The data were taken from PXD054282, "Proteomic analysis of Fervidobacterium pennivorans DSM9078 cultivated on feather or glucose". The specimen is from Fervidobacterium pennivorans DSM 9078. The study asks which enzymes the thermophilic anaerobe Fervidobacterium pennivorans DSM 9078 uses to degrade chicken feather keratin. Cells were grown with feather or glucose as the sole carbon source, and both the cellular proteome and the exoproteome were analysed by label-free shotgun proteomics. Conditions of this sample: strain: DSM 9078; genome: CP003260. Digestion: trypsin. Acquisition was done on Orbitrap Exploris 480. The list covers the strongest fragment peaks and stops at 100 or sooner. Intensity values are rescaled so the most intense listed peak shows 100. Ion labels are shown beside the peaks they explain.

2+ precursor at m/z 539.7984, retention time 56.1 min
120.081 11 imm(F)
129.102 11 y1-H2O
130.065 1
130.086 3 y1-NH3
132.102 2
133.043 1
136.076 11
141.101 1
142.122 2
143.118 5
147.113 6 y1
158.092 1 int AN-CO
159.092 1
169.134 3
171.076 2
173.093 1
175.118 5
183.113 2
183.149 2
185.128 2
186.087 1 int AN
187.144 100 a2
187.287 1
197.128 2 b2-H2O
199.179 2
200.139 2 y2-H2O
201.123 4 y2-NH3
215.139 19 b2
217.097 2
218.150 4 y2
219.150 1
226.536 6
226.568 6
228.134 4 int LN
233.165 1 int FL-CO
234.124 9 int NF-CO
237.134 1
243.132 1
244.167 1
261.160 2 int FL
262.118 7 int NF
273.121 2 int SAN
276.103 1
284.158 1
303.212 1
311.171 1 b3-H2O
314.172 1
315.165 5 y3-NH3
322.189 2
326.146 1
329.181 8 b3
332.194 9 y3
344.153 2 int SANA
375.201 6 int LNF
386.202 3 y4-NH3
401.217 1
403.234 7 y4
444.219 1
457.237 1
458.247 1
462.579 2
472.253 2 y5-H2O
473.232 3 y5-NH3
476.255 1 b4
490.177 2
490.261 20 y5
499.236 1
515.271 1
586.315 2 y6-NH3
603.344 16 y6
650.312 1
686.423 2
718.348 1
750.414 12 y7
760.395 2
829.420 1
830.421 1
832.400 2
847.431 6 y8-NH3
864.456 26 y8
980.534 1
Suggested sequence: TLNFLSANAK
Confidence in the match: very strong, 99%
Mods: none; Precursor error: +0.4 ppm; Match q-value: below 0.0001; From protein: Probable cell division protein WhiA (whiA, H9UDE8); Position in protein: 215-224; Organism: Fervidobacterium pennivorans; Observed mass: 1077.582 Da; Residues whose order the peaks leave open: T1-L2